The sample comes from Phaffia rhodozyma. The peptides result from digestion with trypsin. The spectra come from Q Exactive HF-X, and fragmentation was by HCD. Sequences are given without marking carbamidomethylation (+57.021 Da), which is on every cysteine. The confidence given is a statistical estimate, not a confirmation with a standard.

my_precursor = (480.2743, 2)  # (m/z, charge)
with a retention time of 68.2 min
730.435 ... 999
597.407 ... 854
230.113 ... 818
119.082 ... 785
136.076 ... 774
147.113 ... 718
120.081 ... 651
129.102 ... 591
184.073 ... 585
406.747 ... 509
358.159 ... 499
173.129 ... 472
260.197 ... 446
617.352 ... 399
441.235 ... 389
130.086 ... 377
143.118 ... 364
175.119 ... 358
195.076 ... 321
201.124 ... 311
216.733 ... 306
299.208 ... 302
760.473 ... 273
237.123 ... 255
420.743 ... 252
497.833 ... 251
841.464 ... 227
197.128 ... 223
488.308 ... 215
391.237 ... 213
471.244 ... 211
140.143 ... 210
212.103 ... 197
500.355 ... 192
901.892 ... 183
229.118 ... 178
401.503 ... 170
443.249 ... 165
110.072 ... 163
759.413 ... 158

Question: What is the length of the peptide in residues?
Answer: 8 residues.

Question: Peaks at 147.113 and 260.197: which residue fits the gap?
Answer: The gap equals 113.084 and corresponds to leucine or isoleucine (L/I), which has a residue mass of 113.084.

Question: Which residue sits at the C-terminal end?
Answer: Lysine, symbol K.

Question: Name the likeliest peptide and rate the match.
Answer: TQLEDILK
Chance of being right: 99%

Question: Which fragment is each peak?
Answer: y1-18 (129.102), y1-17 (130.086), y1 (147.113), b2-18 (212.103), b2 (230.113), y2 (260.197), int(LED) (358.159), y7-18(2+) (420.743), int(LEDI) (471.244), y4 (488.308), y5 (617.352), y6 (730.435), y7-17 (841.464)

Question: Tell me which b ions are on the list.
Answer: b2.